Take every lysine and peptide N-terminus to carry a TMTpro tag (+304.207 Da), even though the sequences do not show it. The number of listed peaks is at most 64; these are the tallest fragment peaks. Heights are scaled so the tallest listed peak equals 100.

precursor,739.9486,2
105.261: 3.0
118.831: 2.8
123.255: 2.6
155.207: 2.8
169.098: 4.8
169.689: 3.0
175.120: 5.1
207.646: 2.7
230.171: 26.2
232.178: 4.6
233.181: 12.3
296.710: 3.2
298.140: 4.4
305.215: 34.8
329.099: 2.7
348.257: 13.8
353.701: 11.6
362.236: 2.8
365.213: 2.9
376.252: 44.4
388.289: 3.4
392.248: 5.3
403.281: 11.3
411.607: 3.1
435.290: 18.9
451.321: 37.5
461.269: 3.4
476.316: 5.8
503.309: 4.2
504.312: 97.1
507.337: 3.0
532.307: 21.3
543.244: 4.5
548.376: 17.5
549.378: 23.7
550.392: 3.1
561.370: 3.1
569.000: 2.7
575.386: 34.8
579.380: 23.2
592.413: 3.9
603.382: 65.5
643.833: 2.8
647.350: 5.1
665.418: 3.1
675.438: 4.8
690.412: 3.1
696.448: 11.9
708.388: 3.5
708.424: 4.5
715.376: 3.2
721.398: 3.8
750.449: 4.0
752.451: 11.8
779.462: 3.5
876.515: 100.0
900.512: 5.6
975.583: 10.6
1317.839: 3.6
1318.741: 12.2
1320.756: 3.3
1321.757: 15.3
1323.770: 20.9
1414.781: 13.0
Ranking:
1) AQVPAEQK (confident)
Mods: only the fixed ones | Elemental formula: C53[13C]14H113N13[15N]4O19 | Calculated mass: 1477.8750 Da | Intensity explained: 59% | Backbone bonds with an ion: 7 of 7 | Organism: Mus musculus | Measured neutral mass: 1477.883 Da | Order taken from the database: none
Fragment assignments:
- 169.098: int(PA)
- 298.140: int(PAE)
- 305.215: whole tag
- 348.257: a1
- 376.252: b1
- 451.321: y1
- 476.316: a2
- 504.312: b2
- 561.370: y2-H2O
- 575.386: a3
- 579.380: y2
- 603.382: b3
- 690.412: y3-H2O
- 708.424: y3
- 779.462: y4
- 876.515: y5
- 900.512: b6
- 975.583: y6

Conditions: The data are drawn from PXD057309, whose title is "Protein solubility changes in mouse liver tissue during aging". Sample from Mus musculus. Sample conditions: run type: fraction series; material: liver; fraction: 31. The digestion used trypsin. Instrument used: Orbitrap Exploris 480. Fragmentation used: HCD.